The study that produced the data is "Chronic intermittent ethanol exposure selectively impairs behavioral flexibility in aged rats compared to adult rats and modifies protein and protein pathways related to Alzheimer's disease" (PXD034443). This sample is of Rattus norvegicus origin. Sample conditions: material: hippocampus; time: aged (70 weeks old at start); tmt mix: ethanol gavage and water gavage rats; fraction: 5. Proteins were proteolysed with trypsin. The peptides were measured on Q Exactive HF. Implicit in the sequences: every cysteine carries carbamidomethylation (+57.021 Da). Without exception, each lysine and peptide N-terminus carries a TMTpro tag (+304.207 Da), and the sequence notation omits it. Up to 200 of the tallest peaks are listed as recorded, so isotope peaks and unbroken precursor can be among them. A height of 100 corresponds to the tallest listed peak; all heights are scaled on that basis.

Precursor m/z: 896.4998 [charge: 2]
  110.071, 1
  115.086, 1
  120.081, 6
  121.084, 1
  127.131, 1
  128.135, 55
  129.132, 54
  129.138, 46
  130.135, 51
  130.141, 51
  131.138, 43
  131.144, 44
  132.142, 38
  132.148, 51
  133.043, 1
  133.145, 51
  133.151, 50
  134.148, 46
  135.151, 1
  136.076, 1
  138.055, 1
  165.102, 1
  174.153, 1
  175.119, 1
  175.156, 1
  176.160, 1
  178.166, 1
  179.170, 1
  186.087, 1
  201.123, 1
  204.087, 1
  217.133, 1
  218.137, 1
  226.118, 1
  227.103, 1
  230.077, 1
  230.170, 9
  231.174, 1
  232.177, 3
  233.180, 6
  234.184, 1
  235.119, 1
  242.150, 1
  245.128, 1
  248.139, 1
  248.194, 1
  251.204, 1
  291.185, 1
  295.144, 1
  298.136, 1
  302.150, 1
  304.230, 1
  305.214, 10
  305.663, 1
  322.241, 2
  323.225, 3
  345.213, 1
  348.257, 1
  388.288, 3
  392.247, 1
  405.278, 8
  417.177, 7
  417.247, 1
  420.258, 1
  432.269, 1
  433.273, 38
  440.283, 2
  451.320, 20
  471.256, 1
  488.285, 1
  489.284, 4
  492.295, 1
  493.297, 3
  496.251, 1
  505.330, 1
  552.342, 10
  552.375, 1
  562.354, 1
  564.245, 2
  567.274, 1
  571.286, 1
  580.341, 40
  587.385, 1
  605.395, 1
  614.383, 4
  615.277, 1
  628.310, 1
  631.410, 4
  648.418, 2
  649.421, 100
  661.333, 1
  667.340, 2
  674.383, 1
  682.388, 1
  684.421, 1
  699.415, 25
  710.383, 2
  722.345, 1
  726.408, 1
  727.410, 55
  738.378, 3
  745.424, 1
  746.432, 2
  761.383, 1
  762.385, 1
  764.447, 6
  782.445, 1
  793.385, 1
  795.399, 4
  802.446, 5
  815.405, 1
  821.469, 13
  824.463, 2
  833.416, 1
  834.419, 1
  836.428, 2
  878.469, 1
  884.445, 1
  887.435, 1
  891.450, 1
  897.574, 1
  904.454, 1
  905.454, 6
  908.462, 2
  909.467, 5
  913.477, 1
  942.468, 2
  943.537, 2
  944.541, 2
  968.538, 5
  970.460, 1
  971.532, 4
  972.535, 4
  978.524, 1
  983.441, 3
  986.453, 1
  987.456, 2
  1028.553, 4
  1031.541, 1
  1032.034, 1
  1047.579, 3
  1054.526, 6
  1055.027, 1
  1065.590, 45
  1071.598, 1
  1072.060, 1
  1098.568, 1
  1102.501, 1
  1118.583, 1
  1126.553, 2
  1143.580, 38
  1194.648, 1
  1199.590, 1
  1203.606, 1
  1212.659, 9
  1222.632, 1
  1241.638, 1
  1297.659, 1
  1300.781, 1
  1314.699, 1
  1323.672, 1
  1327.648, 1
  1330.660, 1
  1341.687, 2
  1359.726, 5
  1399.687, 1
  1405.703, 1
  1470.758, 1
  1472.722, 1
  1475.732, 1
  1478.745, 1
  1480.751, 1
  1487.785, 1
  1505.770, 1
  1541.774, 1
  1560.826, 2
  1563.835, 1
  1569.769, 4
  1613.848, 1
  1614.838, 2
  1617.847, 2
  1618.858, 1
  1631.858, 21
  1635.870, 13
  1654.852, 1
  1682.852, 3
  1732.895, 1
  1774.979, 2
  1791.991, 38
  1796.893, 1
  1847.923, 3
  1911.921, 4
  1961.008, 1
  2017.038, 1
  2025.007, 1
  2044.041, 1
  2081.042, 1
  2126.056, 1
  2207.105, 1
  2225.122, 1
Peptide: QFFPFGDPTK
Reliability: very strong, 99%
Chemical formula: C74[13C]14H128N14[15N]4O21 | Precursor error: -0.1 ppm | Share of listed intensity explained: 83% | Bonds covered: 8 of 9 | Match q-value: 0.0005 | Species: Rattus norvegicus | Order not shown by the fragments: P8-T9
Annotation: 649.421: y_3, 128.135: tag reporter, 727.410: b_3, 129.132: tag reporter, 130.135: tag reporter, 133.145: tag reporter, 130.141: tag reporter, 132.148: tag reporter, 133.151: tag reporter, 129.138: tag reporter, 134.148: tag reporter, 1065.590: y_7, 131.144: tag reporter, 131.138: tag reporter, 580.341: b_2, 433.273: b_1, 1143.580: b_7, 1791.991: precursor, 132.142: tag reporter, 699.415: a_3, 451.320: y_1, 821.469: y_5, 552.342: a_2, 305.214: whole tag, 1212.659: y_8, 405.278: a_1, 417.177: internal PFGD, 120.081: immonium F, 764.447: y_4, 1359.726: y_9, 968.538: y_6, 1028.553: b_6, 972.535: b_5+i, 631.410: y_3-H2O, 971.532: b_5, 1047.579: y_7-H2O, 1126.553: b_7-NH3, 824.463: b_4, 944.541: a_5+i, 943.537: a_5, 746.432: y_4-H2O, 1341.687: b_9, 710.383: b_3-NH3, 217.133: internal FP-CO, 245.128: internal FP, 615.277: internal PFGDPT, 1194.648: y_8-H2O, 302.150: internal PFG, 127.131: tag reporter, 295.144: internal FF, 135.151: tag reporter, 121.084: immonium F+i, 218.137: internal FP-CO+i, 1222.632: b_8-H2O, 1323.672: b_9-H2O